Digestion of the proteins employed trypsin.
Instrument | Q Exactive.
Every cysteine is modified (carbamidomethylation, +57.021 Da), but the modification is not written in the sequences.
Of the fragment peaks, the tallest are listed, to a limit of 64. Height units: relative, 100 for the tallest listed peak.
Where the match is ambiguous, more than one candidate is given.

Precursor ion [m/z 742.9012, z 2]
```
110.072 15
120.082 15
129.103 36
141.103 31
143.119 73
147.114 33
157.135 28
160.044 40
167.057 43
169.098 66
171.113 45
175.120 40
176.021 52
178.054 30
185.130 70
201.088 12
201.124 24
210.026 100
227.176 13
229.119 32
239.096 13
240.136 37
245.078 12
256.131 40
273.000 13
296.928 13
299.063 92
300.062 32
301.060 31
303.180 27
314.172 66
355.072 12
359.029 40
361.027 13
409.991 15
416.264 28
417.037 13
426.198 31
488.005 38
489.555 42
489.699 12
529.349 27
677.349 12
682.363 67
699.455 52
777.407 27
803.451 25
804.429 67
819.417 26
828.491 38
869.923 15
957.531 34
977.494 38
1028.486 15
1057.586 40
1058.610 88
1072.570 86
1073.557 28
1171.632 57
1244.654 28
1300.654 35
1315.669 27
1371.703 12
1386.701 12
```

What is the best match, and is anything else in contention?
IAEVDEEGILIQR
ID confidence: 99%

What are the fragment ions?
a2 = 157.135 | y1 = 175.120 | b2 = 185.130 | y2 = 303.180 | b3 = 314.172 | y3 = 416.264 | y4 = 529.349 | y12-H2O++ = 677.349 | y6 = 699.455 | y7 = 828.491 | y8 = 957.531 | y9 = 1072.570 | y10 = 1171.632 | y12 = 1371.703

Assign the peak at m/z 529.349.
m/z 529.349 = y4; the last 4 residues (LIQR), charge 1+.

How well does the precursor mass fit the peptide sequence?
Since the calculated m/z is 742.9014, the error works out to -0.3 ppm.

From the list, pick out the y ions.
y1, y2, y3, y4, y6, y7, y8, y9, y10 and y12.